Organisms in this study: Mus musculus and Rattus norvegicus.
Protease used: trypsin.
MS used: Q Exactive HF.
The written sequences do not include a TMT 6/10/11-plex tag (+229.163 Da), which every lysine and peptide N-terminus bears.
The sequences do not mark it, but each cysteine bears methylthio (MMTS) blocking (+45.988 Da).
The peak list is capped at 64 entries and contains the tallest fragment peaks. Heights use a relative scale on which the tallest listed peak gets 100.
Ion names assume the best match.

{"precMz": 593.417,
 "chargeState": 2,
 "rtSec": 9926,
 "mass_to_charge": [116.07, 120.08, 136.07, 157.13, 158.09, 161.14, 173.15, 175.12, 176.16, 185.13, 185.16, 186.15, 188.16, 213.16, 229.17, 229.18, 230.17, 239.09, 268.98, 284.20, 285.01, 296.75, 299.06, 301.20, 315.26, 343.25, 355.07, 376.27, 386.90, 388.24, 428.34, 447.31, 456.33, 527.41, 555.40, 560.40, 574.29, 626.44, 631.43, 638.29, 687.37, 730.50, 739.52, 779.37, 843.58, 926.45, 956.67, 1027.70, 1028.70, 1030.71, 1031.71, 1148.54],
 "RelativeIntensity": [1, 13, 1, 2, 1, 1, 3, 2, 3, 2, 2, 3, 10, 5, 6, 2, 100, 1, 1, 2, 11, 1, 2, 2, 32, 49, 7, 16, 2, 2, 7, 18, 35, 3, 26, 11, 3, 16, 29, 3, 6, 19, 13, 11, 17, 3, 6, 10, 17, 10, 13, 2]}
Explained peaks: int AL-CO at 157.13 | int AL at 185.13 | int LV-CO at 185.16 | int LV at 213.16 | intact tag at 230.17 | int LVA at 284.20 | a1 at 315.26 | b1 at 343.25 | y1 at 376.27 | a2 at 428.34 | y2 at 447.31 | b2 at 456.33 | a3 at 527.41 | b3 at 555.40 | y3 at 560.40 | b4 at 626.44 | y4 at 631.43 | y5 at 730.50 | b5 at 739.52 | y6 at 843.58
Peptide candidates:
1. LLVALAK | 0.99
PTMs: only the fixed ones
Molecular formula: C51[13C]8H106N10[15N]2O12
Theoretical neutral mass: 1184.8262 Da
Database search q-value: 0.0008
Order not fixed by the main ion series: none